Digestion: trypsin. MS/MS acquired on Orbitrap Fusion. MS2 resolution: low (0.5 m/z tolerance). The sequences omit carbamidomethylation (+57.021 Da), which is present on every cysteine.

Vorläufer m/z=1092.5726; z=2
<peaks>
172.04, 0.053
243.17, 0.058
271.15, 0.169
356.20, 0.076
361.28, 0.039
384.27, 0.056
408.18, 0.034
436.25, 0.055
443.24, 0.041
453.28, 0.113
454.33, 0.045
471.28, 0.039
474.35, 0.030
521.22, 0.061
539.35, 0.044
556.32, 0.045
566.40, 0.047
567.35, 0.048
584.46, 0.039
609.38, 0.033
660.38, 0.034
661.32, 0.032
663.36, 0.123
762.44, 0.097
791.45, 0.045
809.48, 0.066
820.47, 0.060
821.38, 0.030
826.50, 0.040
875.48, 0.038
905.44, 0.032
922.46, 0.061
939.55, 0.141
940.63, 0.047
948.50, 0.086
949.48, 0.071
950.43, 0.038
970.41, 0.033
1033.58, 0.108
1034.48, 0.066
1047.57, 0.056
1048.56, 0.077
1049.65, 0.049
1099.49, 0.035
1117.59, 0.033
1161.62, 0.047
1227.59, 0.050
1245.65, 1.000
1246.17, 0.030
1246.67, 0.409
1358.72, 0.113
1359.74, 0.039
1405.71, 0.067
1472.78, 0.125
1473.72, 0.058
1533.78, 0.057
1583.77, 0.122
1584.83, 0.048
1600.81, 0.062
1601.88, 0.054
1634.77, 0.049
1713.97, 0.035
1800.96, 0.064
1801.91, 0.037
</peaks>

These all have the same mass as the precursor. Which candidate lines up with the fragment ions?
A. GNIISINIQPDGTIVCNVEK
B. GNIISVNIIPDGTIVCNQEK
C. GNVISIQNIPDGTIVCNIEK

Which one? C, GNVISIQNIPDGTIVCNIEK.

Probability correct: 99%
Marked peaks: b2 172.04, a3 243.17, b3 271.15, a4 356.20, b4 384.27, a5 443.24, b5-H2O 453.28, b5 471.28, a6 556.32, b6-H2O 566.40, b6-NH3 567.35, b6 584.46, y5 663.36, y6 762.44, b8-NH3 809.48, b8 826.50, y7 875.48, b9-NH3 922.46, b9 939.55, b9 isotope 940.63, y17-H2O²⁺ 948.50, y9 1033.58, y9 isotope 1034.48, y11-H2O 1227.59, y11 1245.65, y12 1358.72, y12 isotope 1359.74, b14-NH3 1405.71, y13 1472.78, y13 isotope 1473.72, y14-NH3 1583.77, y14-NH3 isotope 1584.83, y14 1600.81, y14 isotope 1601.88, y15 1713.97, y16 1800.96, y16 isotope 1801.91